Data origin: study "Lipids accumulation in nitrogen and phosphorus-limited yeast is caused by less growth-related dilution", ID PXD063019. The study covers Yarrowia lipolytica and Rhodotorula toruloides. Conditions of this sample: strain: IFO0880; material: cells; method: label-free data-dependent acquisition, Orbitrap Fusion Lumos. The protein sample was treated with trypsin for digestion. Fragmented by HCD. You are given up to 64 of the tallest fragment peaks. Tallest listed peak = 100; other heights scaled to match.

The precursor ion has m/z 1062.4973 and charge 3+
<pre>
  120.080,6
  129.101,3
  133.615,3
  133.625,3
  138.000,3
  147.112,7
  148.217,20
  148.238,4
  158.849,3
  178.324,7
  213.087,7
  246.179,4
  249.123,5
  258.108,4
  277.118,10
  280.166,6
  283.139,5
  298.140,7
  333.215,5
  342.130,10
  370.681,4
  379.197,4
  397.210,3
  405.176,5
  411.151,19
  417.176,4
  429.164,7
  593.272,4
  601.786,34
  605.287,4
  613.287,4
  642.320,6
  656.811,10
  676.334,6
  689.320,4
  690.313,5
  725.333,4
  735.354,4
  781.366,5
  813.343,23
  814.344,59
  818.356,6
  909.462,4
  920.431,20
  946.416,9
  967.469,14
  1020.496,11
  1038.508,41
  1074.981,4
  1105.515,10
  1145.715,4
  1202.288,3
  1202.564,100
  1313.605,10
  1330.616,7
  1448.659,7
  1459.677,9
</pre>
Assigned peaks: imm F at 120.080, y1-H2O at 129.101, y1 at 147.112, int PD at 213.087, y2 at 246.179, int FE-CO at 249.123, int EQ at 258.108, int FE at 277.118, int QPG at 283.139, int APE at 298.140, y3 at 333.215, int PDE at 342.130, b4-H2O at 379.197, b4 at 397.210, int FEQ at 405.176, int PDES at 429.164, y12-NH3++ at 593.272, y12++ at 601.786, b6-H2O at 605.287, y13-H2O++ at 656.811, b7-H2O at 676.334, y7 at 735.354, y9 at 920.431, b10 at 967.469, b11-H2O at 1020.496, b11 at 1038.508, y11 at 1105.515, y12 at 1202.564, y13-NH3 at 1313.605, y13 at 1330.616, b15-H2O at 1448.659, y14 at 1459.677
Sequences that fit:
1. EPVAPEATTAAPDESLFEQPGQGQDESASVK	probable
Modifications: none
Explained intensity: 64%
Cleavages seen: 12 of 30
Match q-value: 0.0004
Protein's organism: Rhodotorula toruloides
Precursor neutral mass: 3184.470 Da
Order taken from the database: E1-A4, P5-A10, P12-F17, G21-Q22, G23-Q24, D25-A28